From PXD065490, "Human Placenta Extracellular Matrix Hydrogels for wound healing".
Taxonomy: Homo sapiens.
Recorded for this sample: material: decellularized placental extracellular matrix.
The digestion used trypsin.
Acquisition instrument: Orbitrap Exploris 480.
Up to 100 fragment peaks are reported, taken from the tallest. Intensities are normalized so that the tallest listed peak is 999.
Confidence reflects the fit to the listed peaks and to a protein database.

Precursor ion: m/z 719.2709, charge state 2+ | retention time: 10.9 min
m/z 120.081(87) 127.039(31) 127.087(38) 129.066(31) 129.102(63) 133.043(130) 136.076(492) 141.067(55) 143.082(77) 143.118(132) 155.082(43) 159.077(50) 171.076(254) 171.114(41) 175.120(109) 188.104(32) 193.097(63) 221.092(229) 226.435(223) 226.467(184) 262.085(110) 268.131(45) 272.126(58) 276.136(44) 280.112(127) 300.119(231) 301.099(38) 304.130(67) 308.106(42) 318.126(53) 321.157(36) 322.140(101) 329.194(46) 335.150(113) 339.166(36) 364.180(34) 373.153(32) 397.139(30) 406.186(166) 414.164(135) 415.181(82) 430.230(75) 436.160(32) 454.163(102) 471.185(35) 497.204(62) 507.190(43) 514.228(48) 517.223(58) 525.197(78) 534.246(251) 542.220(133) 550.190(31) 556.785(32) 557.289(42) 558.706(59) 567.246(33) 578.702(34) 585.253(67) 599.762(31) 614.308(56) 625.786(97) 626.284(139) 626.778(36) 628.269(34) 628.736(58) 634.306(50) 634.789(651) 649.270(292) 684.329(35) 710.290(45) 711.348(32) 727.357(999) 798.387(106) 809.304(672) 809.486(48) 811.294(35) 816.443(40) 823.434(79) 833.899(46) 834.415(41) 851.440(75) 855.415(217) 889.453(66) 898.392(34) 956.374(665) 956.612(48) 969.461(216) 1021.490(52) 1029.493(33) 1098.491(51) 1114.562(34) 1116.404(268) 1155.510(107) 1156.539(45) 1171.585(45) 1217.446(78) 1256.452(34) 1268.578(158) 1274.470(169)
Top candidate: YGTC[Carbamidomethyl]FC[Carbamidomethyl]DQAC[Carbamidomethyl]R, 0.99
From protein: Somatomedin-B and thrombospondin type-1 domain-containing protein (SBSPON, Q8IVN8) | Position in protein: 47-57 | Species: Homo sapiens | Precursor neutral mass: 1436.527 Da | Termini: one end was not made by the enzyme | Residues the ladder does not order: none
Fragment ions:
y6	809.304
y7	956.374
imm(Y)	136.076
y5	649.270
y8	1116.404
y4	534.246
b2	221.092
y10	1274.470
y3	406.186
imm(C(cam))	133.043
y2	335.150
y1	175.120
b3	322.140
imm(F)	120.081
y9	1217.446
b3-H2O	304.130
a2	193.097
y8++	558.706
y10-H2O++	628.736
y4-NH3	517.223
y2-NH3	318.126
y10-H2O	1256.452
y8-NH3++	550.190